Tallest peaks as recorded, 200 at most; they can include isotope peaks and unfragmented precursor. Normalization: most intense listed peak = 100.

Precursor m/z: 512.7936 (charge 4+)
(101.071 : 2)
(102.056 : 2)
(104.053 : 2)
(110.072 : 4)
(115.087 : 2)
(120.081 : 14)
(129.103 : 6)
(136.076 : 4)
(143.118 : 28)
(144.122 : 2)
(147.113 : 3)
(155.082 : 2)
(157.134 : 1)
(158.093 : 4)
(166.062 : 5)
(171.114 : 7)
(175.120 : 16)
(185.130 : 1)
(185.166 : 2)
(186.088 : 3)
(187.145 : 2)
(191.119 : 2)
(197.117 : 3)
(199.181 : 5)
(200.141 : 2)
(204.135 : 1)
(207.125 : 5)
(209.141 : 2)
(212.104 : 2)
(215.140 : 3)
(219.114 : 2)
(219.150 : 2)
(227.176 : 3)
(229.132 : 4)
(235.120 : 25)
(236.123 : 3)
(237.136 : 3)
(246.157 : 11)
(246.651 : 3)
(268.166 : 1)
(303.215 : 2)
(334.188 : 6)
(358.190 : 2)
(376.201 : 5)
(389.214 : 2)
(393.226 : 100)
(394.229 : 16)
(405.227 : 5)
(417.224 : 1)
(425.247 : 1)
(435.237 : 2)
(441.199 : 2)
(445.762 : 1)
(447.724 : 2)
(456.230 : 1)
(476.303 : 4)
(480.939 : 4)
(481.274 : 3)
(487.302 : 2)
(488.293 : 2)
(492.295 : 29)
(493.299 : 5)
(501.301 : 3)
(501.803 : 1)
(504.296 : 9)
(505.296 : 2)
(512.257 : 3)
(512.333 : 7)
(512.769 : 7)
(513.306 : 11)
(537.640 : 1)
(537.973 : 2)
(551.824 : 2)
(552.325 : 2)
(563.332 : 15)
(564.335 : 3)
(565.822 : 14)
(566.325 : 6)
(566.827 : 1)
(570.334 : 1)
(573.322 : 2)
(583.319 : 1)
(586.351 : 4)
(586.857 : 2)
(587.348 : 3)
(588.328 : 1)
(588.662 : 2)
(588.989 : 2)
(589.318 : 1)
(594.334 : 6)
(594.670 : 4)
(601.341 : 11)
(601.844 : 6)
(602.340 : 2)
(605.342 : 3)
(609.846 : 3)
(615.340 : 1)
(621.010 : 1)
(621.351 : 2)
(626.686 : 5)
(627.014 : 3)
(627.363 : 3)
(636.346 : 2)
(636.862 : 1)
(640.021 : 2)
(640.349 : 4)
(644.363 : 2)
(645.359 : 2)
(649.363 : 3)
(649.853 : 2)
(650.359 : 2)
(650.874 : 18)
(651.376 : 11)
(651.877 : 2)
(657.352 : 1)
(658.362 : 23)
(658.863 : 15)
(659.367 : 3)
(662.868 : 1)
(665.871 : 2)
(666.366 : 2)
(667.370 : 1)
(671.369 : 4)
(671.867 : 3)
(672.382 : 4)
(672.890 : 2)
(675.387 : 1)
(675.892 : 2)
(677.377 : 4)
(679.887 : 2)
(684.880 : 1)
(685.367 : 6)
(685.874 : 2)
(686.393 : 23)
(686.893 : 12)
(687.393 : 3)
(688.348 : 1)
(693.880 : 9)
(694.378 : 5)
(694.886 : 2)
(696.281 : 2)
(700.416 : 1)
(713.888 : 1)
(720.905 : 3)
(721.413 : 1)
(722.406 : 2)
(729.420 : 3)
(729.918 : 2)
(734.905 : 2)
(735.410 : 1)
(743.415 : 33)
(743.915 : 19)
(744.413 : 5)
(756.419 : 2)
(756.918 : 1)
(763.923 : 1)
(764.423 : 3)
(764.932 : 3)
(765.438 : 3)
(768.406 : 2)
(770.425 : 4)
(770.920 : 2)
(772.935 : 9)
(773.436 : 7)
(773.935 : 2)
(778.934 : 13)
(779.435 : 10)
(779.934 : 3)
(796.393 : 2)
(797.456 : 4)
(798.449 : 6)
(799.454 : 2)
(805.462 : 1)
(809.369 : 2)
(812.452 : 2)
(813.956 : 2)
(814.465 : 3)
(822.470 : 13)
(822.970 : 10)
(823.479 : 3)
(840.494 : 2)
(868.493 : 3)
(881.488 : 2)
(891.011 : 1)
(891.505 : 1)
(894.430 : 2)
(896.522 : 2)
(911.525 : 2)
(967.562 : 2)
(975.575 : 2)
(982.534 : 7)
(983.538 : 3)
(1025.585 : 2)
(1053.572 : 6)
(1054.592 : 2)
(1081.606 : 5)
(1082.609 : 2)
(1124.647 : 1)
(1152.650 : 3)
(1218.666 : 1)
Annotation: 175.120 y1; 246.157 y2; 393.226 y3; 197.117 y3^2; 492.295 y4; 246.651 y4^2; 563.332 y5; 677.377 y6; 615.340 y11^2; 665.871 y12^2; 722.406 y13^2; 772.935 y14^2; 822.470 y15^2; 594.334 y16^3; 626.686 y17^3; 171.114 b2; 268.166 b3; 405.227 b4; 504.296 b5; 605.342 b6; 975.575 b9; 488.293 b9^2; 586.351 b11^2; 650.874 b12^2; 686.393 b13^2; 743.415 b14^2; 778.934 b15^2; 158.093 y1-17; 229.132 y2-17; 376.201 y3-17; 657.352 y12-17^2; 763.923 y14-18^2; 764.423 y14-17^2; 813.956 y15-17^2; 700.416 b7-18; 734.905 b14-17^2; 770.425 b15-17^2; 143.118 a2; 476.303 a5; 186.088 internal AN; 187.145 internal TI-28; 191.119 internal FA-28; 207.125 internal PH-28; 209.141 internal HV-28; 215.140 internal TI; 219.114 internal FA; 235.120 internal PH; 237.136 internal HV; 334.188 internal PHV; 435.237 internal PHVT; 102.056 Imm-E; 110.072 Imm-H; 120.081 Imm-F; 144.122 a2+i; 236.123 internal PH+i; 394.229 y3+i; 493.299 y4+i; 505.296 b5+i; 564.335 y5+i; 586.857 b11^2+i; 594.670 y16^3+i; 651.376 b12^2+i; 651.877 b12^2+2i; 686.893 b13^2+i; 687.393 b13^2+2i; 735.410 b14-17^2+i; 743.915 b14^2+i; 744.413 b14^2+2i; 764.932 y14-17^2+i; 765.438 y14-17^2+2i; 773.436 y14^2+i; 773.935 y14^2+2i; 779.435 b15^2+i; 779.934 b15^2+2i; 814.465 y15-17^2+i; 822.970 y15^2+i; 823.479 y15^2+2i
Peptide matches: {"GLPHVTITRPVEANAVFAR": 0.99}
Modified residues: none | Calculated monoisotopic mass: 2047.1327 Da | Error: +6.1 ppm | Bond coverage: 16 of 18 | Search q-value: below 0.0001 | Protein: Threonine aldolase, low-specificity (ltaE, Q72AW2) | Protein positions: 273-291 | Precursor neutral mass: 2047.145 Da | Order taken from the database: G1-L2, P10-V11

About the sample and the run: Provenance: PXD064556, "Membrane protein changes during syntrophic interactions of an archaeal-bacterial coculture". The study covers Nitratidesulfovibrio vulgaris str. Hildenborough and Methanococcus maripaludis S2. Stationary-phase cells pelleted, washed, sonicated in Tris; 100 µg protein reduced, alkylated and trypsin-digested by protein aggregation capture; peptides analysed by EASY nanoLC1000 with Orbitrap Exploris 480 MS/MS, label-free. Conditions of this sample: material: whole cells; medium: CCMA medium, anaerobic, 37 °C; time: stationary phase. Proteins were digested with trypsin. How were the spectra acquired? On Orbitrap Exploris 480, using HCD.